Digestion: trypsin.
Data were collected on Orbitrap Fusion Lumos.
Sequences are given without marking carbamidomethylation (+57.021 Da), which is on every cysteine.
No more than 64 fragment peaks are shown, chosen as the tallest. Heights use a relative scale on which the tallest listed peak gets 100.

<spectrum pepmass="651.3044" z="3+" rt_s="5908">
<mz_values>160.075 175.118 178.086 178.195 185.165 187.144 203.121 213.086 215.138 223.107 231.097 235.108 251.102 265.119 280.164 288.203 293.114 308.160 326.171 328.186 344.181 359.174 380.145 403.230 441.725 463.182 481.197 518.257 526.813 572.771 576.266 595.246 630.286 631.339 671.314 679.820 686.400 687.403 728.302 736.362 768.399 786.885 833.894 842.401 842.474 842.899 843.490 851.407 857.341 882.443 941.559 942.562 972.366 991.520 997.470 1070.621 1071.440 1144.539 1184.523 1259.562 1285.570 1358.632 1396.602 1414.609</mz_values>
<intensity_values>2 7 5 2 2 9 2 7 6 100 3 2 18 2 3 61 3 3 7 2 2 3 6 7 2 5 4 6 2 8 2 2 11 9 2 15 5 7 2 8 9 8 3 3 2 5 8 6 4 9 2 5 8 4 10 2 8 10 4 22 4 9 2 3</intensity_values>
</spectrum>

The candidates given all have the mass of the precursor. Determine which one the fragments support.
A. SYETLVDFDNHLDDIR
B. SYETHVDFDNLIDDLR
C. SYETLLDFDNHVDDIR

A. How many b and y ions match? 21 for A, 11 for B and 12 for C.

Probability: 99%
Peak assignments: 175.118 [y1+] | 187.144 [int(TL-CO)] | 213.086 [int(ET-H2O)] | 215.138 [int(TL)] | 223.107 [a2+] | 231.097 [int(ET)] | 251.102 [b2+] | 265.119 [int(YE-CO)] | 288.203 [y2+] | 293.114 [int(YE)] | 326.171 [int(ETL-H2O)] | 328.186 [int(LVD)] | 344.181 [int(ETL)] | 380.145 [b3+] | 403.230 [y3+] | 441.725 [y7++] | 463.182 [b4-H2O+] | 481.197 [b4+] | 518.257 [y4+] | 572.771 [y9++] | 576.266 [b5-H2O+] | 630.286 [y10++] | 631.339 [y5+] | 679.820 [y11++] | 736.362 [y12++] | 768.399 [y6+] | 786.885 [y13++] | 842.401 [y14-H2O++] | 842.899 [y14-NH3++] | 851.407 [y14++] | 882.443 [y7+] | 997.470 [y8+] | 1144.539 [y9+] | 1259.562 [y10+] | 1358.632 [y11+]